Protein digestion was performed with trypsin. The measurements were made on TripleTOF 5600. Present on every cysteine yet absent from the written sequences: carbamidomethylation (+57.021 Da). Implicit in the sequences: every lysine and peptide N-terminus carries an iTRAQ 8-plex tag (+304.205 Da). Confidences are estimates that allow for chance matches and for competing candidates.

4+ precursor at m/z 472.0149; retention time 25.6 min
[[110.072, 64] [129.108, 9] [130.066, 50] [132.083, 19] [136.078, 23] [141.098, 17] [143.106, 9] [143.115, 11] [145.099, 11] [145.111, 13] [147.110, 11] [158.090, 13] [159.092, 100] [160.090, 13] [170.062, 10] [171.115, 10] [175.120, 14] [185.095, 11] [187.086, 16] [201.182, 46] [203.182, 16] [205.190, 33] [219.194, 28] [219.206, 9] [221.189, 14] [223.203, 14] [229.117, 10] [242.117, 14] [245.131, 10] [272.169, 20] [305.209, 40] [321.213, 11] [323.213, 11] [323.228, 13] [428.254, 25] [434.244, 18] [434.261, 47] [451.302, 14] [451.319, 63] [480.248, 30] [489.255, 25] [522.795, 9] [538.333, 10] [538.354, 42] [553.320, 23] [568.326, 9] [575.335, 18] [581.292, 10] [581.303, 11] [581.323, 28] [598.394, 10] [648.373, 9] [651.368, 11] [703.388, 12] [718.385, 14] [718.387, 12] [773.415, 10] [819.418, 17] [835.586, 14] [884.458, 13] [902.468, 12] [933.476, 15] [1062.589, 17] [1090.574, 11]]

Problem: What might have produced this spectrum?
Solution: EFHTTGLAWSK
Chance of being right: 99%
Alternative assignments: none in contention

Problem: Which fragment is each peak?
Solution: 110.072 immonium H; 159.092 immonium W; 434.261 b1; 451.319 y1; 480.248 b6-H2O²⁺; 489.255 b6²⁺; 538.354 y2; 553.320 a2; 575.335 y8-H2O²⁺; 581.323 b2; 718.385 b3; 819.418 b4; 902.468 b5-H2O; 1062.589 a7; 1090.574 b7

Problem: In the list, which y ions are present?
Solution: y1 and y2.

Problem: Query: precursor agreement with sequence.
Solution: Calc. m/z 472.0162, error -2.7 ppm.

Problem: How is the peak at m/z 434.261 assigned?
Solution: The peak at m/z 434.261 is assigned to b1, which represents the first residue (E), charge 1+.

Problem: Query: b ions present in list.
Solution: b1, b2, b3, b4, b6 and b7.